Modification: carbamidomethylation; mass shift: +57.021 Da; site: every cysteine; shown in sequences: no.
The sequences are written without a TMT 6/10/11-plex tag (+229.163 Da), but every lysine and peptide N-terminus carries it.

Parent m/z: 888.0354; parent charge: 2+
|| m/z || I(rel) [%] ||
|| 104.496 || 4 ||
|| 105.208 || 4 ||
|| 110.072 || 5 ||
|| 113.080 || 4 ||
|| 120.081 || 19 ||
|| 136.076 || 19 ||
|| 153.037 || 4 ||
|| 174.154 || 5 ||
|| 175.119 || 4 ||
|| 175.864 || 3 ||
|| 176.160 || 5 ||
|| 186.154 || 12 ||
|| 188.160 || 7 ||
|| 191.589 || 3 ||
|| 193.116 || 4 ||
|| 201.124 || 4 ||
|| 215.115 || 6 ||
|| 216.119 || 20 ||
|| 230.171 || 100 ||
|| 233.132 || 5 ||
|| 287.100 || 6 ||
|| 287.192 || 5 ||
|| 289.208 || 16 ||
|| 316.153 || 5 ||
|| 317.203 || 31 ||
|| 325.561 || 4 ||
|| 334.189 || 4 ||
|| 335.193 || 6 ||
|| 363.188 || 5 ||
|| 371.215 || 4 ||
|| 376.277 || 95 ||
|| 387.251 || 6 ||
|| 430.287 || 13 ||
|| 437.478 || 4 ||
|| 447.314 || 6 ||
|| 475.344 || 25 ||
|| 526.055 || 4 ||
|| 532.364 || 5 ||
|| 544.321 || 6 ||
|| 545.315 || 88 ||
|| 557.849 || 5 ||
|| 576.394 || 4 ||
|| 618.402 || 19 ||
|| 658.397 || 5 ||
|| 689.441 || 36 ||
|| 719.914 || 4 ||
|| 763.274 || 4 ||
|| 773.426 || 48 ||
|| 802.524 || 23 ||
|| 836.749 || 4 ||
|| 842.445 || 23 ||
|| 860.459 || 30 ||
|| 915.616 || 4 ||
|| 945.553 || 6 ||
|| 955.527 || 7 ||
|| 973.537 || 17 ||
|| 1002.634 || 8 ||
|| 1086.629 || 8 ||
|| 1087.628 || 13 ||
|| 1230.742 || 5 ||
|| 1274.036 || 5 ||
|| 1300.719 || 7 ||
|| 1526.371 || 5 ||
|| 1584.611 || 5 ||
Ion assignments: 376.277 -> y1, 475.344 -> y2, 618.402 -> y3, 689.441 -> y4, 802.524 -> y5, 915.616 -> y6, 1002.634 -> y7, 1230.742 -> y9, 317.203 -> b1, 430.287 -> b2, 545.315 -> b3, 658.397 -> b4, 773.426 -> b5, 860.459 -> b6, 973.537 -> b7, 1086.629 -> b8, 1300.719 -> b10, 842.445 -> b6-H2O, 955.527 -> b7-H2O, 289.208 -> a1, 945.553 -> a7, 201.124 -> int. SI, 316.153 -> int. LDS, 230.171 -> tag ion
Match: SLDLDSIIAE[+14.0157]VK [90%]
Mods: methylation on E10
Elemental formula: C74[13C]8H141N15[15N]2O25
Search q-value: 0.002
Precursor neutral mass: 1774.056 Da
Order not fixed by the main ion series: none

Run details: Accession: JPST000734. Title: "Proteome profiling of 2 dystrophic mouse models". Sample origin: Mus musculus. Conditions of this sample: strain: C57BL/6 background; material: tibialis anterior muscle; health: mixed: healthy and Duchenne muscular dystrophy models; time: 80 weeks of age; multiplexed genotypes: wild type, mdx, mdx52 (3 mice each); fraction: IEF fraction 27. The digesting enzyme was trypsin. Peptides were fragmented with HCD and the spectra were recorded on Q Exactive.